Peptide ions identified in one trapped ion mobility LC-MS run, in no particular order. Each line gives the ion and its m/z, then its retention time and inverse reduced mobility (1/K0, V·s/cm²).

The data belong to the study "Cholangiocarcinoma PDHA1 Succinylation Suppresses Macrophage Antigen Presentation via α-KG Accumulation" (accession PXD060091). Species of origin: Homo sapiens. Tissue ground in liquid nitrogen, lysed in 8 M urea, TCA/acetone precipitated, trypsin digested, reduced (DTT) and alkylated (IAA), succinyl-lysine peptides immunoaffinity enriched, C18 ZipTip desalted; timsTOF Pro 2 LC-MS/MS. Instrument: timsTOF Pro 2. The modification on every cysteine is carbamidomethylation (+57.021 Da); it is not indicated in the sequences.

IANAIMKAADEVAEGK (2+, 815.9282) RT 37.6 min; 1/K0 = 1.137
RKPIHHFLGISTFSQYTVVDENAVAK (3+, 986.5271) RT 35.6 min; 1/K0 = 1.073
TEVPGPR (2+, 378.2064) RT 9.1 min; 1/K0 = 0.795
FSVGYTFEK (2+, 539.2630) RT 34.3 min; 1/K0 = 0.879
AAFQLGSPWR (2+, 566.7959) RT 41.6 min; 1/K0 = 0.891
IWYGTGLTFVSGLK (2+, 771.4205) RT 54.5 min; 1/K0 = 1.060
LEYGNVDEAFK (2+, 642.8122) RT 32.2 min; 1/K0 = 0.939
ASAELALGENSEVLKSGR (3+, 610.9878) RT 28.9 min; 1/K0 = 0.920
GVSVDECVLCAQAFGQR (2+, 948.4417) RT 42.0 min; 1/K0 = 1.140
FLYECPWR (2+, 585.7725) RT 39.7 min; 1/K0 = 0.904
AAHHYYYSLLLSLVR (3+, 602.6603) RT 50.9 min; 1/K0 = 0.897
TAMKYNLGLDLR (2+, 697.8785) RT 35.8 min; 1/K0 = 1.032
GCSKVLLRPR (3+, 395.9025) RT 8.4 min; 1/K0 = 0.774
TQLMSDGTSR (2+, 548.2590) RT 11.0 min; 1/K0 = 0.867
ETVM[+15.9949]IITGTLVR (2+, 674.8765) RT 41.8 min; 1/K0 = 0.991
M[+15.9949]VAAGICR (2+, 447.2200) RT 10.7 min; 1/K0 = 0.788
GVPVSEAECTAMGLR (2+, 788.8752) RT 34.4 min; 1/K0 = 1.024
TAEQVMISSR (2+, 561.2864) RT 16.6 min; 1/K0 = 0.880
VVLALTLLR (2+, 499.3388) RT 53.4 min; 1/K0 = 0.899
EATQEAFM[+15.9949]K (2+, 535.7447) RT 10.0 min; 1/K0 = 0.877
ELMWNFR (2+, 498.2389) RT 43.9 min; 1/K0 = 0.860
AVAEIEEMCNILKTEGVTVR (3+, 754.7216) RT 51.8 min; 1/K0 = 1.003
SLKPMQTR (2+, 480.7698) RT 7.6 min; 1/K0 = 0.861